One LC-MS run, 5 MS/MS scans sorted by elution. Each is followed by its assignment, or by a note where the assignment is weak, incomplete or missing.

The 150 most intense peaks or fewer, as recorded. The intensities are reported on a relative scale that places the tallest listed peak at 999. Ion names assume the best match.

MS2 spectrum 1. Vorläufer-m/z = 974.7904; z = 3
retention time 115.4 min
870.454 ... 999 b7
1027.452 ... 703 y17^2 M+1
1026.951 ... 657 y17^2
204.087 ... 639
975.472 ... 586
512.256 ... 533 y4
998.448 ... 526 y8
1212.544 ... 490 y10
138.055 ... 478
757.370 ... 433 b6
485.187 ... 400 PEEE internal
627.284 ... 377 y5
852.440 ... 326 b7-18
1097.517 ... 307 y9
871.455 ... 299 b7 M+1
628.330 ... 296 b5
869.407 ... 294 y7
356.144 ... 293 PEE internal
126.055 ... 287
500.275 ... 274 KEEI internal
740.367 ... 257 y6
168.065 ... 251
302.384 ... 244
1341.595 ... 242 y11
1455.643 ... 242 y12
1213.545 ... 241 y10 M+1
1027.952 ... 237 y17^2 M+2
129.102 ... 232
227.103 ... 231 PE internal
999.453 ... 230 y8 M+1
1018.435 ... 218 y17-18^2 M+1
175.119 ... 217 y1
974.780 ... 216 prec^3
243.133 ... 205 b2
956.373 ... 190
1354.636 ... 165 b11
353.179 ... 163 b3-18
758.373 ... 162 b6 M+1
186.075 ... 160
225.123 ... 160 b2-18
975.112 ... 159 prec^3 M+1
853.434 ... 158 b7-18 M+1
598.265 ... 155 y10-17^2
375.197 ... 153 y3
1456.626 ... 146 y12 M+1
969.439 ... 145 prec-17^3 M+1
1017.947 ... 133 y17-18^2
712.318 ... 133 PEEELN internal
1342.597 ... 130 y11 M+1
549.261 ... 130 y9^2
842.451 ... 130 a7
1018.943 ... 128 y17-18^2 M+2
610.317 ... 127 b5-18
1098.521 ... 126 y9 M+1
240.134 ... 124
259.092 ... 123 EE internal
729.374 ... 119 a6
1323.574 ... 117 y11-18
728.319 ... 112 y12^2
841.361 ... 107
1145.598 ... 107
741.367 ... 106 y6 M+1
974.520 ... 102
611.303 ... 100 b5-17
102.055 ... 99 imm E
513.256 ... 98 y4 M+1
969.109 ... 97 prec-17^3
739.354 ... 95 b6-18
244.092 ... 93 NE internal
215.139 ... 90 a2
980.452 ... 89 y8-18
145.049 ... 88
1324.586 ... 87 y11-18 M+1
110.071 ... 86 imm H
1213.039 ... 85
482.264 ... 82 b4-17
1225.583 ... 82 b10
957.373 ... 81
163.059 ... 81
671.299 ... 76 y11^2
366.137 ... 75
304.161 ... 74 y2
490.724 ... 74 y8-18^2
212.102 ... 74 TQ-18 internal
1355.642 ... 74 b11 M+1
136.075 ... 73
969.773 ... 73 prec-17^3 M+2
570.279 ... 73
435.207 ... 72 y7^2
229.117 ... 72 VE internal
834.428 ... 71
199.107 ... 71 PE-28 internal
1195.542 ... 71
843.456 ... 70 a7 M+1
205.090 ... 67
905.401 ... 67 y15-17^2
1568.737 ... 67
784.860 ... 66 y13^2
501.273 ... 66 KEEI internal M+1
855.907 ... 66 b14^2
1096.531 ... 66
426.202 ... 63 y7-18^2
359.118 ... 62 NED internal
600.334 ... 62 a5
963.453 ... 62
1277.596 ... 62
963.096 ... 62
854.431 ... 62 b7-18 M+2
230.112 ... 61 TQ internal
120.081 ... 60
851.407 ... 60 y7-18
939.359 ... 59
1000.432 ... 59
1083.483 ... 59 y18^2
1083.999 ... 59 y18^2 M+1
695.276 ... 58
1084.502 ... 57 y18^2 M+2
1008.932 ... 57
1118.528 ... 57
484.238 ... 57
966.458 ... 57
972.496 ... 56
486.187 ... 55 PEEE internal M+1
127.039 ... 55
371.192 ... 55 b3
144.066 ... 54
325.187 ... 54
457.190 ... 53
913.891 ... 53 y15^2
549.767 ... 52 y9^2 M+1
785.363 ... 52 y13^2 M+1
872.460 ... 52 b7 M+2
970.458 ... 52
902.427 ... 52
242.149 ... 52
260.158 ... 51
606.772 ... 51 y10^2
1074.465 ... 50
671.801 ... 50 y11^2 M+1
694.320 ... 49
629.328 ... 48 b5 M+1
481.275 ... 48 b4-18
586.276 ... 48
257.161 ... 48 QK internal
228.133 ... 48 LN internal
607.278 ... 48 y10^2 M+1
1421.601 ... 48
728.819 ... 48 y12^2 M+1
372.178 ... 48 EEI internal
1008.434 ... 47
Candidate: (+27.99)-LTQKEEIPEEELNEDVEEIDHAER [0.85]

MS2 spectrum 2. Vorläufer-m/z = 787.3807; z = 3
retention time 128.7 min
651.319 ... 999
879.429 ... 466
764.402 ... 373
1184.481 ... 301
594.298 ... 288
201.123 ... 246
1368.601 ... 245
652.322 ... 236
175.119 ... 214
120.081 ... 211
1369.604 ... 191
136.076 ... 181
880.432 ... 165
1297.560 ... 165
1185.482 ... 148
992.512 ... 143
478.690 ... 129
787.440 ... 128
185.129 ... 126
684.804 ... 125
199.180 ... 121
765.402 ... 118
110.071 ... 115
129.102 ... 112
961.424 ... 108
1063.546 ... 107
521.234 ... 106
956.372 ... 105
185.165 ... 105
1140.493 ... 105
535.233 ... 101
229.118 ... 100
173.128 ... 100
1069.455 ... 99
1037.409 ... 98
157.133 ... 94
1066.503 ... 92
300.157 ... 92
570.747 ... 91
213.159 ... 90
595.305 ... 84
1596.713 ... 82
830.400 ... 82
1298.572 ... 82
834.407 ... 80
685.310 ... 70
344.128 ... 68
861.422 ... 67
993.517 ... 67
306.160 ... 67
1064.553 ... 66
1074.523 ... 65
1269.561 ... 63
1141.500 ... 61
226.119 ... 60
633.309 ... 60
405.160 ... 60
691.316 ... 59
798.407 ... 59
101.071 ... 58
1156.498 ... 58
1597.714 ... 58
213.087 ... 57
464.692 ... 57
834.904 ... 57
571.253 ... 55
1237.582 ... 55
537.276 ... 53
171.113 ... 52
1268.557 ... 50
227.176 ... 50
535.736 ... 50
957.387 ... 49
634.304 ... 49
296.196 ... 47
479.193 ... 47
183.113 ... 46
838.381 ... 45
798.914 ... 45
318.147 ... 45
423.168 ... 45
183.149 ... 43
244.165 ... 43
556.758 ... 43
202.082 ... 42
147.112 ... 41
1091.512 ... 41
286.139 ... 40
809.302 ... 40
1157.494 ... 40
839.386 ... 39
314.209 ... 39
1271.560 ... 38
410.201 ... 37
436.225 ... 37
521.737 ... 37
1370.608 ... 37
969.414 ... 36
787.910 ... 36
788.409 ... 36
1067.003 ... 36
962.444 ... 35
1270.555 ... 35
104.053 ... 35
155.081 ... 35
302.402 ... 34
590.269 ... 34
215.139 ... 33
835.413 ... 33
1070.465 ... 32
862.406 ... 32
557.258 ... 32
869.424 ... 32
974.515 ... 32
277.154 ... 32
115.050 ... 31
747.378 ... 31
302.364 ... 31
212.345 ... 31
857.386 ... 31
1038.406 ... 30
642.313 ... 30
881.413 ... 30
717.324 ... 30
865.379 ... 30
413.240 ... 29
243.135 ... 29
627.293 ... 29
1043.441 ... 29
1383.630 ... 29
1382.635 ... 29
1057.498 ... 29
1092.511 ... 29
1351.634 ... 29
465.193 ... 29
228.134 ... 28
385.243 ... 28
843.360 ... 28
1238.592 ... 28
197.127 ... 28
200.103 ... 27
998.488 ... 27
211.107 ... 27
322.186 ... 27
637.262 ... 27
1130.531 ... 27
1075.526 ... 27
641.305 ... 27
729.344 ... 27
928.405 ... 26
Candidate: no peptide assigned

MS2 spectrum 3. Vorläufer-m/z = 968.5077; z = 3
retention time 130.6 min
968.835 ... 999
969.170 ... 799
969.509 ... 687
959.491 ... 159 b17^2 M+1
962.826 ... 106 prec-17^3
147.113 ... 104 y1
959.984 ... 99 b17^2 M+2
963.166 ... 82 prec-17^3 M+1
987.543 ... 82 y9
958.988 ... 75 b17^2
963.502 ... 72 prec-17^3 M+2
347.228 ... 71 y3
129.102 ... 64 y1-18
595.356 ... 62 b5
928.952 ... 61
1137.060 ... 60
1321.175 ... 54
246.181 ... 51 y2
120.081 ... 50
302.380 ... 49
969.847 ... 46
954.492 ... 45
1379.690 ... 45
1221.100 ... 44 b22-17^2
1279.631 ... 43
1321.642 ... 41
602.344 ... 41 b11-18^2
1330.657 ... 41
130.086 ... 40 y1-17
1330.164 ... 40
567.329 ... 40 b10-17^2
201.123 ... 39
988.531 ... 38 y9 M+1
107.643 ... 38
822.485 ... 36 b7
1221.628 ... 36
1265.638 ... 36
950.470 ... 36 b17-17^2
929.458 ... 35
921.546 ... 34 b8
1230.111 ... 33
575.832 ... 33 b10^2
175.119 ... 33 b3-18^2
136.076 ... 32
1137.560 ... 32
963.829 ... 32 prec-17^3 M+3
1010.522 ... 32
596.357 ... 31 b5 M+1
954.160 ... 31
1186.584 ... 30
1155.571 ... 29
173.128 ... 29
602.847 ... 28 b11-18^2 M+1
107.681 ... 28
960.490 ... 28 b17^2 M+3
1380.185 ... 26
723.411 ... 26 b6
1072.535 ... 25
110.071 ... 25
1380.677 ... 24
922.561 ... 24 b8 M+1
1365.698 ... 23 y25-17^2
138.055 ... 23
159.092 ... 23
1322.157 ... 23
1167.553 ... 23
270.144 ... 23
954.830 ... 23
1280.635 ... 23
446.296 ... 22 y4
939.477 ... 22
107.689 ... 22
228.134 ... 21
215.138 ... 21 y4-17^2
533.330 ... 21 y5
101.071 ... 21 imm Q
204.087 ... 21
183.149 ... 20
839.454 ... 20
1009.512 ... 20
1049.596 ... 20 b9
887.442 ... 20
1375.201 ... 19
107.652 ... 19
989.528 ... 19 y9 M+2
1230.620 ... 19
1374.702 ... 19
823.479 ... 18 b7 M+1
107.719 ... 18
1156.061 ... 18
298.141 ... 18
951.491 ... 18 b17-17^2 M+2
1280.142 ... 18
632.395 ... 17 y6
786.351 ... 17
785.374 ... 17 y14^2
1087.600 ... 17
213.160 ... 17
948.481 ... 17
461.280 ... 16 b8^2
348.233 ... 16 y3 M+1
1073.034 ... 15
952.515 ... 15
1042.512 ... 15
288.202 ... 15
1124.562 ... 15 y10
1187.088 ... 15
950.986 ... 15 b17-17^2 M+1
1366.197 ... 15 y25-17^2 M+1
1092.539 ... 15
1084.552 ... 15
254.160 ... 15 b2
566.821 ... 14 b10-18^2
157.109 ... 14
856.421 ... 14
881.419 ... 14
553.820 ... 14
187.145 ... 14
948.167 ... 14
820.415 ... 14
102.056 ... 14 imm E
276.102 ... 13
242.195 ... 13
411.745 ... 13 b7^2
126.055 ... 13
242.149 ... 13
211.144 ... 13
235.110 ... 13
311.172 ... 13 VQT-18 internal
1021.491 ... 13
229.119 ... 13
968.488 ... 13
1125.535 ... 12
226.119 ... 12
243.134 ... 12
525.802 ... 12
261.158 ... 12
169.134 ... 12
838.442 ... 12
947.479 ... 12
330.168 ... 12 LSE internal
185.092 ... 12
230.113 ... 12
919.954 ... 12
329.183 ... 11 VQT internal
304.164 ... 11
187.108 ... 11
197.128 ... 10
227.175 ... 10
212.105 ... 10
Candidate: RPLIDQVVQTALSETQDPEEVSVTVK, carrying a sodium ion in place of a proton (+21.982 Da) at an undetermined site [0.90]

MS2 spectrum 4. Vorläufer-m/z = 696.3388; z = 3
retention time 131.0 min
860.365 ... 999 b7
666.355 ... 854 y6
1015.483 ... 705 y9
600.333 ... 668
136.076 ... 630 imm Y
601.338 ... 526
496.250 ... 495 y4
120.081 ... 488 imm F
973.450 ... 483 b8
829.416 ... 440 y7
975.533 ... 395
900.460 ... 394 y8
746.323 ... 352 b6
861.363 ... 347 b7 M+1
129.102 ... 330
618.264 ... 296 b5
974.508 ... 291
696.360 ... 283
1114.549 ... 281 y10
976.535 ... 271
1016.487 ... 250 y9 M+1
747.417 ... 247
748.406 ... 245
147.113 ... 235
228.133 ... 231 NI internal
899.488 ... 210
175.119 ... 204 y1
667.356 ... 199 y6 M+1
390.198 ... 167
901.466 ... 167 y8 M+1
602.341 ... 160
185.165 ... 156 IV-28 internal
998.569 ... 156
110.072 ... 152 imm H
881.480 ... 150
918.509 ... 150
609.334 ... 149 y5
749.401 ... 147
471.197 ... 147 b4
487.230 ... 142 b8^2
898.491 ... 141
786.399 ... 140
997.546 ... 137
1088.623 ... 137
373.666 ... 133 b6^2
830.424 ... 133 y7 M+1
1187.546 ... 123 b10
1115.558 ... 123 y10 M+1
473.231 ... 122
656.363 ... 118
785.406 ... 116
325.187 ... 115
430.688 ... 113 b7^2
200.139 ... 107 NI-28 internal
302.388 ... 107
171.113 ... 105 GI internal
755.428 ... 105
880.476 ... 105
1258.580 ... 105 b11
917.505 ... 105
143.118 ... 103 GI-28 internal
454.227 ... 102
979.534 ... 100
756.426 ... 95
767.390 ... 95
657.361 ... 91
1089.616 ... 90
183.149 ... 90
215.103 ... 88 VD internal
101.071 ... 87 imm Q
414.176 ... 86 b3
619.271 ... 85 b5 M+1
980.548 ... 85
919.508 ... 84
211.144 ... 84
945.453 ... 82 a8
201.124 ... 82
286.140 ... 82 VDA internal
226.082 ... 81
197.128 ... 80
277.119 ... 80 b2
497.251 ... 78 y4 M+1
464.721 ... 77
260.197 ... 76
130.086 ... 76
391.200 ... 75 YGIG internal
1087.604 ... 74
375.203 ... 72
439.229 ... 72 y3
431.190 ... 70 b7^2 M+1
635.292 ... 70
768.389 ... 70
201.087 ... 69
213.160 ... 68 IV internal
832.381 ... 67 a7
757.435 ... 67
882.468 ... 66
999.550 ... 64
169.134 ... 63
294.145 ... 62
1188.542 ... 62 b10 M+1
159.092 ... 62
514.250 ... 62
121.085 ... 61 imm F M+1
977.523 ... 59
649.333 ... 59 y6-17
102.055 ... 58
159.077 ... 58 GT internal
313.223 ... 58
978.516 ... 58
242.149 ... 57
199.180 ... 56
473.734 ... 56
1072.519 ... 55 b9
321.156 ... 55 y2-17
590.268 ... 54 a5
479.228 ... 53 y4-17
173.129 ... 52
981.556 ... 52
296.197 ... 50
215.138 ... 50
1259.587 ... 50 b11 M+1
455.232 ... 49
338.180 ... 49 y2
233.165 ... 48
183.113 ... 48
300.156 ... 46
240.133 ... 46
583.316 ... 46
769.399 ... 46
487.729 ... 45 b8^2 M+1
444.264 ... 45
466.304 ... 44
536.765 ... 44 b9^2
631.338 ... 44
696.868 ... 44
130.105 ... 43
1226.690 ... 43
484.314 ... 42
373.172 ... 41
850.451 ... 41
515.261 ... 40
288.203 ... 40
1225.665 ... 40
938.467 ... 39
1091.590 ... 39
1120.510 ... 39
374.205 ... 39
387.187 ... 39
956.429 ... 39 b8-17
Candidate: FT(+27.99)HGFQNIVDAYGIGTYR [0.40] / (+27.99)-FTHGFQNIVDAYGIGTYR [0.40]
The peaks do not settle the modification site.

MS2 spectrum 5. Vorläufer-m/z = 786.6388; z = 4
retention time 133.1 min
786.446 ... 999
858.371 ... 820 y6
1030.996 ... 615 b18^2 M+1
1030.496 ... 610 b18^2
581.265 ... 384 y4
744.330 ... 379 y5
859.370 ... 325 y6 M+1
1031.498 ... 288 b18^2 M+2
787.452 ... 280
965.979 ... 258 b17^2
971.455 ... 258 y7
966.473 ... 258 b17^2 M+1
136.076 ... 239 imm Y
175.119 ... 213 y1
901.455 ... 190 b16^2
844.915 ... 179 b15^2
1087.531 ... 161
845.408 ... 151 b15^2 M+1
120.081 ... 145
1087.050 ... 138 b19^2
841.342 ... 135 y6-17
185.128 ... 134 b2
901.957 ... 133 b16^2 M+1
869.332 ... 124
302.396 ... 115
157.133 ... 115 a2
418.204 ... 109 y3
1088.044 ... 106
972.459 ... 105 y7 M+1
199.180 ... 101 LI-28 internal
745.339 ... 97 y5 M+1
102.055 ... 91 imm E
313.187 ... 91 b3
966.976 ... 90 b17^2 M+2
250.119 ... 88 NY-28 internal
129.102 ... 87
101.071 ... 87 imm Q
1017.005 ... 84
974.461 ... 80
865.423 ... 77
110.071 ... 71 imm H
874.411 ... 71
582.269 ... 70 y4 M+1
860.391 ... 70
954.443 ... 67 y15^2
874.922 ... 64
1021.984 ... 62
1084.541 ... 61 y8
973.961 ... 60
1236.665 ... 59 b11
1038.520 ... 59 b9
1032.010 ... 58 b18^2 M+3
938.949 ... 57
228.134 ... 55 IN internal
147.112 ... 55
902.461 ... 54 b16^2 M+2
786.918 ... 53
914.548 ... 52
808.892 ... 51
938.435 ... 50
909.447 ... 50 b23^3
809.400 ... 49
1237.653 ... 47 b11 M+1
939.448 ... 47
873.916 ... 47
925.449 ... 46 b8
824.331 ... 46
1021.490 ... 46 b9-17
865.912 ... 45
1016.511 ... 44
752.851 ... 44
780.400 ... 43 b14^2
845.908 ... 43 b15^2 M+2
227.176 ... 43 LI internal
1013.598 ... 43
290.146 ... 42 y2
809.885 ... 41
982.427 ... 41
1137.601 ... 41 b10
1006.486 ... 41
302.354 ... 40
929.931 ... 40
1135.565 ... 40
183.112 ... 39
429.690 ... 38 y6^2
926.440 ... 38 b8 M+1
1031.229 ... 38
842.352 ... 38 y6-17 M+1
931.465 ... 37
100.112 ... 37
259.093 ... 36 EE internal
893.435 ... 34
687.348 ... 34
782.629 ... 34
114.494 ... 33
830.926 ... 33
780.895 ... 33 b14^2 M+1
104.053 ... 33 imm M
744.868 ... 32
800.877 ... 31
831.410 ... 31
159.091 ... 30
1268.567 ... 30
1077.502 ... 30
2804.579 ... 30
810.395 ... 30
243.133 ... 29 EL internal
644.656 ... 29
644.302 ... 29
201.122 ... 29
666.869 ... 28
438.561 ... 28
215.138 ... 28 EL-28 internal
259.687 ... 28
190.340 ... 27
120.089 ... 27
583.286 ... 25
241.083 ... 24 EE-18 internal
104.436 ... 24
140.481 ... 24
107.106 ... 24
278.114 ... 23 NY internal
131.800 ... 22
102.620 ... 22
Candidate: LAQMC(+71.04)GLHIVVHADELEELINYYQDR [0.70]

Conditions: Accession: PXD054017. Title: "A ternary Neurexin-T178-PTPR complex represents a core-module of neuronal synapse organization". Species in the dataset: Mus musculus and Rattus norvegicus. The sample: material: brain membrane fraction; treatment: none (input membranes); method: Q Exactive HF-X, HCD top25. Digestion of the proteins employed trypsin. Fragment ions were generated by HCD.